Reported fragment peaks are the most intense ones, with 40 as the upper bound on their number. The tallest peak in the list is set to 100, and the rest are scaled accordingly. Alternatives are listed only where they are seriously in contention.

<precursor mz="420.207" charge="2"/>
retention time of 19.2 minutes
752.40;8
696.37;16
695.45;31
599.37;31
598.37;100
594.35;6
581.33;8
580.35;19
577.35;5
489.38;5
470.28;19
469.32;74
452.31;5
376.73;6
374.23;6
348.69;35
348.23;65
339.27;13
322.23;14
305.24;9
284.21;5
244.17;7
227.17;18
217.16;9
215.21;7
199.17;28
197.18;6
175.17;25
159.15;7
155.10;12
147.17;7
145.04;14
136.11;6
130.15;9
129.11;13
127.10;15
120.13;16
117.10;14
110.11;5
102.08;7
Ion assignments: 175.17 is y1, 322.23 is y2, 469.32 is y3, 598.37 is y4, 695.45 is y5, 348.23 is y5++, 752.40 is y6, 376.73 is y6++, 145.04 is b2, 305.24 is y2-NH3, 452.31 is y3-NH3, 580.35 is y4-H2O, 339.27 is y5-H2O++, 127.10 is b2-H2O, 117.10 is a2, 120.13 is F immonium, 470.28 is y3 iso1, 599.37 is y4 iso1, 696.37 is y5 iso1
Sequences that fit:
* SGPEFFR (0.99)
Modifications: none
Calculated monoisotopic mass: 838.3974 Da
Matched intensity: 70%
Source protein: CCA-adding enzyme (cca, A9A3X8)
Residues: 341-347
Protein's organism: Nitrosopumilus maritimus
Neutral mass: 838.399 Da
Residues whose order the peaks leave open: none

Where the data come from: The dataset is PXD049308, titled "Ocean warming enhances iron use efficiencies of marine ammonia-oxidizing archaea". Taxon: Nitrosopumilus maritimus SCM1. Experimental condition: strain: SCM1; material: whole cells; medium: trace metal clean medium with 1 mM ammonia. Digestion was done with trypsin. Data were collected on Orbitrap Fusion. The fragment scans are low resolution (about ±0.5 m/z).